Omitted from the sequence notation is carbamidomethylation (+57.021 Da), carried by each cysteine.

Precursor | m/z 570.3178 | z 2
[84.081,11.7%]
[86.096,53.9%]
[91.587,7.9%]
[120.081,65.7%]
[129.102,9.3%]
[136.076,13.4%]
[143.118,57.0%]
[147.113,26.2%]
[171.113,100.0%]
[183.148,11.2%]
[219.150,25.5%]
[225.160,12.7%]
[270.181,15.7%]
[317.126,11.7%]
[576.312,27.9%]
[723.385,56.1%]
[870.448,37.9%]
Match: VAVFFGGMAIK (confidence 0.99)
Modifications: none
Chemical formula: C55H86N12O12S
Monoisotopic mass: 1138.6209 Da
Mass error: +0.1 ppm
Matched intensity: 87%
Bond coverage: 5 of 10
Organism: Caenorhabditis elegans
Neutral mass: 1138.621 Da
Ions assigned:
[84.081,11.7%] = imm K-NH3
[86.096,53.9%] = imm L/I
[91.587,7.9%] = unknown
[120.081,65.7%] = imm F
[129.102,9.3%] = y1-H2O
[136.076,13.4%] = unknown
[143.118,57.0%] = a2
[147.113,26.2%] = y1
[171.113,100.0%] = b2
[183.148,11.2%] = unknown
[219.150,25.5%] = unknown
[225.160,12.7%] = unknown
[270.181,15.7%] = b3
[317.126,11.7%] = int GGMA
[576.312,27.9%] = y6
[723.385,56.1%] = y7
[870.448,37.9%] = y8

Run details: Biological source: Caenorhabditis elegans. Conditions of this sample: material: whole animals, neuronal proteins labelled by TurboID; genotype: pkc-1(nj3) loss of function; pan-neuronal TurboID; time: young adult; extract: streptavidin-enriched proteins, total peptides. Proteins were proteolysed with trypsin. Acquisition details: instrument Q Exactive HF, fragmentation HCD.